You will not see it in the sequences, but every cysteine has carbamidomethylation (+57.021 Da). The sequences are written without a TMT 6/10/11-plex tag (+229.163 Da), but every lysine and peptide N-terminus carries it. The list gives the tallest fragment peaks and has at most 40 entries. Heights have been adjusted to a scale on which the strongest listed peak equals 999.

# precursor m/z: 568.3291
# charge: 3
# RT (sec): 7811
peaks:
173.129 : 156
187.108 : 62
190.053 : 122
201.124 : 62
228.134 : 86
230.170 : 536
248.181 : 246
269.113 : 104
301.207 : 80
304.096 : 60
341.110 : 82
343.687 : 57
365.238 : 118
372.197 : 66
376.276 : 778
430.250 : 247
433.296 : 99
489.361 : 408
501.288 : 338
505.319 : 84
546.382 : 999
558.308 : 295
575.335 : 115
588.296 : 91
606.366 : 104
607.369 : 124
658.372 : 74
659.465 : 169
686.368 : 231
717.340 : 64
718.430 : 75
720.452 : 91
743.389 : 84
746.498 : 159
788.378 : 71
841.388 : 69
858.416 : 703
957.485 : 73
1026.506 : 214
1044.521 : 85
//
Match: AEAGQGDVSIGIK (confidence 0.99)
Molecular formula: C68[13C]8H129N17[15N]2O24
Explained intensity: 77%
Bonds covered: 12 of 12
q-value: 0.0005
Protein: Filamin-A (FLNA, P21333)
Location: 797-809
Precursor neutral mass: 1701.965 Da
Specificity: one end was not made by the enzyme
Order not shown by the fragments: none
Fragment matches: 376.276 y1; 489.361 y2; 546.382 y3; 659.465 y4; 746.498 y5; 301.207 b1; 430.250 b2; 501.288 b3; 558.308 b4; 686.368 b5; 743.389 b6; 858.416 b7; 957.485 b8; 1044.521 b9; 365.238 y5-NH3(2+); 841.388 b7-NH3; 1026.506 b9-H2O; 658.372 a5; 173.129 SI-CO internal; 187.108 VS internal; 201.124 SI internal; 230.170 cleaved tag

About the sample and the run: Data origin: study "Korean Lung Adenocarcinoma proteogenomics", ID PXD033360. The sample derives from Homo sapiens. Conditions of this sample: material: lung tissue; clinical group: never-smoker lung adenocarcinoma without EGFR or ALK alteration; extract: tryptic peptides, high-pH reversed-phase fraction, global proteome; fraction: 10. Peptides were generated by digestion with trypsin. The fragmentation method was HCD, and the measurements were made on Q Exactive.